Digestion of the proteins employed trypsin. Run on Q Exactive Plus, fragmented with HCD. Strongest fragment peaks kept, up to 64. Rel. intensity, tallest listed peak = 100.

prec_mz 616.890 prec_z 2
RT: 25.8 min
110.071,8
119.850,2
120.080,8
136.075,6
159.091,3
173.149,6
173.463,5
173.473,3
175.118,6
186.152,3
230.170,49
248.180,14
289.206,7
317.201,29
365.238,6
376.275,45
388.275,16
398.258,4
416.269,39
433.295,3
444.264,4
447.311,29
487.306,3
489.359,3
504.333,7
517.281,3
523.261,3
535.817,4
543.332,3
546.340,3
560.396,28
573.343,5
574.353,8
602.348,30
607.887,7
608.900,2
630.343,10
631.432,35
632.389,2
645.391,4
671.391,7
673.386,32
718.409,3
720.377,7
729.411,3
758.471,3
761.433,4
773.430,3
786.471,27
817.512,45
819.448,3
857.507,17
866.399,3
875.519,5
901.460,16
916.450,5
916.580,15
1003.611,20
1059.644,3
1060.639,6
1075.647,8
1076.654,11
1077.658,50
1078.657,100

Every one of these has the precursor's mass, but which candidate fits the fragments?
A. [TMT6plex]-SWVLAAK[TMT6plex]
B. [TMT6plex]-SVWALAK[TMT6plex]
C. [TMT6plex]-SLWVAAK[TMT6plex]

The answer is B. b and y ions matched: 8 for A, 12 for B and 6 for C.

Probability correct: 99%
Interpreted peaks: 230.170 -> tag ion, 376.275 -> y1, 817.512 -> y5, 416.269 -> b2, 631.432 -> y4, 673.386 -> b4, 602.348 -> b3, 447.311 -> y2, 317.201 -> b1, 560.396 -> y3, 786.471 -> b5, 857.507 -> b6, 388.275 -> a2, 916.580 -> y6, 574.353 -> a3, 289.206 -> a1, 607.887 -> parent-18(2+), 398.258 -> b2-18, 645.391 -> a4, 758.471 -> a5, 159.091 -> imm. W